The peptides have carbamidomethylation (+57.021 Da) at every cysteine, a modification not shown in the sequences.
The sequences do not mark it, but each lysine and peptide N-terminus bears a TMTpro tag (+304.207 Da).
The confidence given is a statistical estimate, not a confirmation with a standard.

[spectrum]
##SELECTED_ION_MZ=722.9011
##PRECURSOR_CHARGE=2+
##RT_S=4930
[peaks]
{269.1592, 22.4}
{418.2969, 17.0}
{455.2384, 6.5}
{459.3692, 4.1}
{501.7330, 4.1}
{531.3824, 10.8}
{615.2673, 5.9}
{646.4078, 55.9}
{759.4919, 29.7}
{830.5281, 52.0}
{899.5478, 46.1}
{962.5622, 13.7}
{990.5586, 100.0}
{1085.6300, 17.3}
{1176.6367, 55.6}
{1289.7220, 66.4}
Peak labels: 269.1592 -> y(2); 455.2384 -> y(3); 615.2673 -> y(4); 418.2969 -> b(1); 531.3824 -> b(2); 646.4078 -> b(3); 759.4919 -> b(4); 830.5281 -> b(5); 990.5586 -> b(6); 1176.6367 -> b(7); 1289.7220 -> b(8); 962.5622 -> a(6)
Leading candidate: LLDIACWIH (0.99)
Mods: only the fixed ones | Calculated monoisotopic mass: 1443.7869 Da | Error: +0.5 ppm | Intensity explained: 86% | Bonds covered: 8 of 8 | Taxon: Homo sapiens | Measured neutral mass: 1443.788 Da | Termini: one end was not made by the enzyme

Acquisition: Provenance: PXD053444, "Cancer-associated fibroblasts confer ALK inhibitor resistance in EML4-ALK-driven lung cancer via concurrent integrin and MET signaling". The origin of the sample is Homo sapiens. The study asks how cancer-associated fibroblasts make EML4-ALK-driven non-small cell lung cancer cells resistant to ALK kinase inhibitors. Cell-type-specific labelling with amino acid precursors (CTAP) was combined with TMTpro 16-plex expression proteomics to compare cancer cells in monoculture and in coculture with fibroblasts, treated with vehicle (DMSO) or an ALK inhibitor, with 4 replicates each. All runs here are high-pH fractions of one multiplexed pool. The sample: run type: fraction series; extract: whole proteome (no phospho-enrichment); tmt channels: vehicle (DMSO) or ALK inhibitor (AL1), monoculture or coculture with fibroblasts, 4 replicates each; fraction: 01. Digestion enzyme: trypsin. Data were collected on Q Exactive.